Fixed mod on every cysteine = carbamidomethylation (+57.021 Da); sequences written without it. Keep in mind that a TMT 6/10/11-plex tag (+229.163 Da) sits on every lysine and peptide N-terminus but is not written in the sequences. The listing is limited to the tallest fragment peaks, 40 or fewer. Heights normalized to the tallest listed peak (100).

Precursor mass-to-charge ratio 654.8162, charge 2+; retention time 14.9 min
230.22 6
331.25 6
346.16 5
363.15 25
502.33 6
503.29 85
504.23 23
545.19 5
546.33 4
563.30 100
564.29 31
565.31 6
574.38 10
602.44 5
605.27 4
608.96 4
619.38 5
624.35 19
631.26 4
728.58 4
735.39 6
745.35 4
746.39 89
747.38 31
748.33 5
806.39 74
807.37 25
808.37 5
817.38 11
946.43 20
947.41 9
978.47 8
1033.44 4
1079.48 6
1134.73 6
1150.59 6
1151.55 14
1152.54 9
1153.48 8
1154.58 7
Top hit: TGDAGDAESTR, probability 99%
Modifications: only the fixed ones
Elemental formula: C48[13C]4H86N15[15N]O23
Calculated monoisotopic mass: 1307.6156 Da
Precursor error: +1.7 ppm
Residues whose order the peaks leave open: G2-D3
Fragment ions: 563.30 is y5, 746.39 is b6, 503.29 is b3, 806.39 is y8, 564.29 is y5 M+1, 747.38 is b6 M+1, 807.37 is y8 M+1, 363.15 is y3, 504.23 is b3 M+1, 946.43 is b8, 817.38 is b7, 574.38 is b4, 947.41 is b8 M+1, 978.47 is y10, 735.39 is y7, 1134.73 is b10, 331.25 is b1, 545.19 is y5-H2O, 346.16 is y3-NH3, 631.26 is b5, 1033.44 is b9

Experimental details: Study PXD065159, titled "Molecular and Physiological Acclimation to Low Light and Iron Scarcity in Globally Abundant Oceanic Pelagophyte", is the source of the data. This one is from Pelagomonas calceolata. The study examines how the marine pelagophyte Pelagomonas calceolata acclimates to combined iron and light limitation. Cultures grown at high or low light and iron replete, deplete, or iron-resupplied were sampled at day and night for TMT-labelled proteomics, pooled into five TMT 10-plex sets with internal reference channels and fractionated by high-pH chromatography. Sample conditions: strain: CCMP1756; material: cells; medium: Aquil synthetic seawater; mixed conditions: iron replete, deplete and resupply at high and low light, day and night, plus pooled reference; fraction: 9. Protein cleavage by trypsin. For these measurements the instrument was LTQ Orbitrap Velos and fragmentation was done by CID. Fragment m/z values are accurate only to about 0.5.